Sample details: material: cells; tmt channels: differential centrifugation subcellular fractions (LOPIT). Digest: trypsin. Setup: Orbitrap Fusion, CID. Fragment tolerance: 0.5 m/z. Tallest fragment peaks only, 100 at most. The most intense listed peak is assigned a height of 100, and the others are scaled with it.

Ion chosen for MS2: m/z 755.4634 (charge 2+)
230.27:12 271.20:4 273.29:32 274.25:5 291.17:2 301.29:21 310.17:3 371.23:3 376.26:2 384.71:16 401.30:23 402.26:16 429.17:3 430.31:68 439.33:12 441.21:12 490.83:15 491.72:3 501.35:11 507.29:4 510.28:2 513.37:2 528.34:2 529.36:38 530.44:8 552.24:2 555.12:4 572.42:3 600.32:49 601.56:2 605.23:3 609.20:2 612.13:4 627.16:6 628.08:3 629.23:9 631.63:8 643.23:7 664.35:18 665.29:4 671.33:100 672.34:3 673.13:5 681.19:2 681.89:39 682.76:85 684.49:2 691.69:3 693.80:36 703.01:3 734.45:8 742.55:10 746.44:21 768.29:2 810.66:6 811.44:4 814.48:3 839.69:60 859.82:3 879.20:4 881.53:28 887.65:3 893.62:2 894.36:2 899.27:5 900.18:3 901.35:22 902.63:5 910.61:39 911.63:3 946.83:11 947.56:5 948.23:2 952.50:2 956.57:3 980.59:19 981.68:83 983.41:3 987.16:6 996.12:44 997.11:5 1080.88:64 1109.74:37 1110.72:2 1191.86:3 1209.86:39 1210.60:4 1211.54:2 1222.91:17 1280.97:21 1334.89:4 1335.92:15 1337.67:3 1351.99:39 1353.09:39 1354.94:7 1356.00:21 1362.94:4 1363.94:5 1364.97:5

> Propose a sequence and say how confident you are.
[TMT6plex]-AEVAAPLVELLR, 99%

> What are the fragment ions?
b5 at 671.33 | y9 at 981.68 | b2 at 430.31 | y10 at 1080.88 | y7 at 839.69 | b4 at 600.32 | y11 at 1209.86 | y8 at 910.61 | b3 at 529.36 | b9 at 1109.74 | a1 at 273.29 | b7 at 881.53 | y3 at 401.30 | b1 at 301.29 | prec-H2O(2+) at 746.44 | b8 at 980.59 | b10 at 1222.91 | b11 at 1335.92 | a3 at 501.35 | y6 at 742.55 | y2-NH3 at 271.20 | b5 iso1 at 672.34 | a4 at 572.42 | y8 iso1 at 911.63 | y4-NH3 at 513.37 | y8-NH3 at 893.62 | b9 iso1 at 1110.72

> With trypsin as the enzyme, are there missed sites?
Zero missed sites.

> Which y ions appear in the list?
y3, y6, y7, y8, y9, y10 and y11.

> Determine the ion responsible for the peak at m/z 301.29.
Ion b1 is the peak at m/z 301.29: the first residue (A), charge 1+.

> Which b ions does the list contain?
b1, b2, b3, b4, b5, b7, b8, b9, b10 and b11.